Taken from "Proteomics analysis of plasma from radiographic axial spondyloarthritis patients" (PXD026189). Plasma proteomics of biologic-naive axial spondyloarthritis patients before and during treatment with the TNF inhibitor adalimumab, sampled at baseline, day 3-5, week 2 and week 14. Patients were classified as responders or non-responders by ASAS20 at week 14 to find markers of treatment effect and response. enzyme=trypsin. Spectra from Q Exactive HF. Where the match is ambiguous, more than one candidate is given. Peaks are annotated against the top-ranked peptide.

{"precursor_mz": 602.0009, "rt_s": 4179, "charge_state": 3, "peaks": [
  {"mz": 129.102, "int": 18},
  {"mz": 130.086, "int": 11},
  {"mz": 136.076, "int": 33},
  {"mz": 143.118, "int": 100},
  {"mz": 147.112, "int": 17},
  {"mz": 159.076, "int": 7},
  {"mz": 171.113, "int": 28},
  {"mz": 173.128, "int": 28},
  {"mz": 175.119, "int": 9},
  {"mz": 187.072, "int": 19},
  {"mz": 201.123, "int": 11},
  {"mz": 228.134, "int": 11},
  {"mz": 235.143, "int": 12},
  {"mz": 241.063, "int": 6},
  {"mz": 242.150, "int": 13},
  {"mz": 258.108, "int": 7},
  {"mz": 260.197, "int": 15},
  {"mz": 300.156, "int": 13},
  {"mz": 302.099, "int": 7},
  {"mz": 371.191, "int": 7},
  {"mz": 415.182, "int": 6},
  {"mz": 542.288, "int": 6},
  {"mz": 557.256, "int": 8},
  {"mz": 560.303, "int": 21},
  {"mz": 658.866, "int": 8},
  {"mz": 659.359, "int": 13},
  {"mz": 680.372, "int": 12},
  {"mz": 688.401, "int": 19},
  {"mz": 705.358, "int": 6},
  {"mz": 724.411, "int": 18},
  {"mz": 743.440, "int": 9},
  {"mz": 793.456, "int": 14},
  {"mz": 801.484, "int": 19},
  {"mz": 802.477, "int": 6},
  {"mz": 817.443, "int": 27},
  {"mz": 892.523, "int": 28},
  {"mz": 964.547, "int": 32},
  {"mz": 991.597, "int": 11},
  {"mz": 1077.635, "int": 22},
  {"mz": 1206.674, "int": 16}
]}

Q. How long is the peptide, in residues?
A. Its length is 16 residues.

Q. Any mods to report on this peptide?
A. No modification to report.

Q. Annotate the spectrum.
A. 129.102 [y1-H2O], 130.086 [y1-NH3], 136.076 [immonium Y], 143.118 [a2], 147.112 [y1], 159.076 [int GE-CO], 171.113 [b2], 187.072 [int GE], 228.134 [b3], 242.150 [int LQ], 258.108 [int QE], 260.197 [y2], 300.156 [int LGE], 371.191 [int ELQ], 542.288 [y5-H2O], 560.303 [y5], 658.866 [y11-H2O^2], 659.359 [y11-NH3^2], 688.401 [y6], 724.411 [y12^2], 801.484 [y7], 817.443 [y14^2], 964.547 [y8], 1077.635 [y9], 1206.674 [y10]

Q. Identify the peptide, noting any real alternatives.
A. GLGELQELYLKGNELK
ID confidence: 99%
Likely interfering peptide: ETAVDGELVVLYDVKR (3+), giving 175.119 [y1], 680.372 [y5], 793.456 [y6], 892.523 [y7], 991.597 [y8]